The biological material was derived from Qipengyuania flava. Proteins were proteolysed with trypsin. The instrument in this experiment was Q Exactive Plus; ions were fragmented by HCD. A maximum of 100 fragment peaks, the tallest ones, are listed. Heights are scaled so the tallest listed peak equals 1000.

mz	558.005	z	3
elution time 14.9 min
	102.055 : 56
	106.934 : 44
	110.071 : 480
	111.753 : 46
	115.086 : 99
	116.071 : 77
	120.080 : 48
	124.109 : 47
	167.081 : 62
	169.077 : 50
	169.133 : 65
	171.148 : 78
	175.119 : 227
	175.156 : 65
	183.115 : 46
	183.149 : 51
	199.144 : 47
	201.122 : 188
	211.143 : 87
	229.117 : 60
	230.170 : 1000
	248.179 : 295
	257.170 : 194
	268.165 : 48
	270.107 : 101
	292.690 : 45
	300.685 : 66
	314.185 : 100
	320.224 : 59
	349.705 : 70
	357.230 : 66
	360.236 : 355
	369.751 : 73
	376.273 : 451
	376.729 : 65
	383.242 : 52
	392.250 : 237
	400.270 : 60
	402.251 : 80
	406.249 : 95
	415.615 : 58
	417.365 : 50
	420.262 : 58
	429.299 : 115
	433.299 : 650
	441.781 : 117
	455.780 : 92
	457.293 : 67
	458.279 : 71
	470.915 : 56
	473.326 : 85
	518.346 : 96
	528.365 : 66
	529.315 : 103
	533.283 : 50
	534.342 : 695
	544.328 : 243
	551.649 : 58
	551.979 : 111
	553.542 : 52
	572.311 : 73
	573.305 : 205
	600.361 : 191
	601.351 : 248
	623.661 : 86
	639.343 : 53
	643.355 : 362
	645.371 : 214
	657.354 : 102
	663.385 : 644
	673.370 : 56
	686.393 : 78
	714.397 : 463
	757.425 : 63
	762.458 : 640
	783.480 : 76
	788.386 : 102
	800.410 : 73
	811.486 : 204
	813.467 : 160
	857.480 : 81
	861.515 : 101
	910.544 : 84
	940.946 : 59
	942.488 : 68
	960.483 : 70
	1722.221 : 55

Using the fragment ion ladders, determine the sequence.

A precursor at m/z 558.005 with charge 3+ means a neutral mass of 1670.993 Da.

y ladder, read from the C-terminal end, beginning with water plus a proton (19.018):
y1 376.273: +357.255 = K(+229.16)
y2 433.299: +57.026 = G
y3 534.342: +101.043 = T
y4 663.385: +129.043 = E
y5 762.458: +99.073 = V
y6 861.515: +99.057 = V
From the end of the y ladder to the whole peptide (MH+): 810.49 = an open gap

b ladder as read from the N-terminus, with a proton (1.007) as the base:
b2 429.299: +428.292 = a gap that may be A + K(+229.16) (this step gives no order)
b3 544.328: +115.029 = D
b4 601.351: +57.023 = G
b6 811.486: +210.135 = a gap that may be L/I + P (this step gives no order)
b7 910.544: +99.058 = V

Partial sequence: {428.292}DG{210.135}VVETGK(tmt).

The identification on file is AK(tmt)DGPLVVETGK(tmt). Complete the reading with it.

- AK(tmt): calculated 428.295, observed 428.292
- PL: calculated 210.137, observed 210.135
Calculated mass 1670.997 Da; observed 1670.993 Da.

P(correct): 99%
Assigned peaks: 102.055 (imm. E), 230.170 (intact tag), 268.165 (internal GPL), 270.107 (internal DGP), 349.705 (b5++), 376.273 (y1), 406.249 (b6++), 429.299 (b2), 433.299 (y2), 455.780 (b7++), 534.342 (y3), 544.328 (b3), 601.351 (b4), 645.371 (y4-H2O), 663.385 (y4), 762.458 (y5), 811.486 (b6), 861.515 (y6), 910.544 (b7)